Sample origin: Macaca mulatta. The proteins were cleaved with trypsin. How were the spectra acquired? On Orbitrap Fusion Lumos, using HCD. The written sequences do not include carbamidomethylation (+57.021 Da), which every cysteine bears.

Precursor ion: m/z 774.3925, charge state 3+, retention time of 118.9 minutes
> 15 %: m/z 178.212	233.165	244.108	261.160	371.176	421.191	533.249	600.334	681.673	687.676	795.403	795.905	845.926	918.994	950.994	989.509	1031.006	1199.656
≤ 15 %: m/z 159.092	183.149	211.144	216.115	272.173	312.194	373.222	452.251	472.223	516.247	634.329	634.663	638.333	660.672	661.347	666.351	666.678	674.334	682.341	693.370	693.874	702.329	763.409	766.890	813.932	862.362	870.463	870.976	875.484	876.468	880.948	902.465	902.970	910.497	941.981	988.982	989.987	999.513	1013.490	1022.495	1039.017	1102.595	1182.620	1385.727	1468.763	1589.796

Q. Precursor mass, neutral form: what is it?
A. The calculation (m/z − 1.00728) × 3 returns 2320.156 Da.

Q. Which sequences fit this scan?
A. FICPLTGM(+15.99)WPINTLKCTPR (near certain)

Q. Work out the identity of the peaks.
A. {"272.173": "y2", "373.222": "y3", "533.249": "y4", "661.347": "y5", "875.484": "y7", "989.509": "y8", "1102.595": "y9", "1199.656": "y10", "600.334": "y10++", "1385.727": "y11", "693.370": "y11++", "766.890": "y12++", "1589.796": "y13", "795.403": "y13++", "845.926": "y14++", "902.465": "y15++", "950.994": "y16++", "634.329": "y16+++", "1031.006": "y17++", "687.676": "y17+++", "261.160": "b2", "421.191": "b3", "1182.620": "y10-NH3", "813.932": "y14-CH4SO++", "870.463": "y15-CH4SO++", "918.994": "y16-CH4SO++", "941.981": "y16-H2O++", "1022.495": "y17-NH3++", "233.165": "a2", "183.149": "int. PL-CO", "211.144": "int. PL", "312.194": "int. PLT", "371.176": "int. ICP", "472.223": "int. CPLT", "516.247": "int. PLTGM(+15.99)", "702.329": "int. PLTGM(+15.99)W", "159.092": "imm. W", "634.663": "y16+++ M+1", "693.874": "y11++ M+1", "795.905": "y13++ M+1", "902.970": "y15++ M+1"}